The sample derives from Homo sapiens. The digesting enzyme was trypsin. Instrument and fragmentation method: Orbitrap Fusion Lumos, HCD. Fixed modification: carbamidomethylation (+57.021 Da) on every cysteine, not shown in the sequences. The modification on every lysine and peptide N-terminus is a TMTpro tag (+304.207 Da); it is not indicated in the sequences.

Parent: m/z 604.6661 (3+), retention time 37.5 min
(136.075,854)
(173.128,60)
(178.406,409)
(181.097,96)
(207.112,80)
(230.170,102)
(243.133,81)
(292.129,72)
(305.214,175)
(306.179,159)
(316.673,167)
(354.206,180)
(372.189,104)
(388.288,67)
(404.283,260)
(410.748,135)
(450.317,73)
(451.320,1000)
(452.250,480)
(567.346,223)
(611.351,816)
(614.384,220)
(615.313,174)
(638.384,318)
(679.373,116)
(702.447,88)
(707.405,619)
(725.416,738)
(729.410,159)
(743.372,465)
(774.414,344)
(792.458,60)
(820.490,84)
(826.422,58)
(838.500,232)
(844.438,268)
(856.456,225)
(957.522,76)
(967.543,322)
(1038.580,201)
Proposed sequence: VYASLEAYCK, probability 99%
Theoretical neutral mass: 1810.9785 Da; Error: -1.1 ppm; Source protein: Retinoic acid receptor RXR-alpha (RXRA, P19793); Residues: 396-405; Taxon: Homo sapiens; Order not shown by the fragments: none
Fragment ions: y(1) = 451.320, Imm-Y = 136.075, y(2) = 611.351, b(4) = 725.416, b(4)-H2O = 707.405, y(3) = 774.414, b(6) = 967.543, b(3) = 638.384, b(1) = 404.283, b(5) = 838.500, b(2) = 567.346, b(7) = 1038.580, intact tag = 305.214, y(2)(2+) = 306.179, b(5)-H2O = 820.490, LE internal = 243.133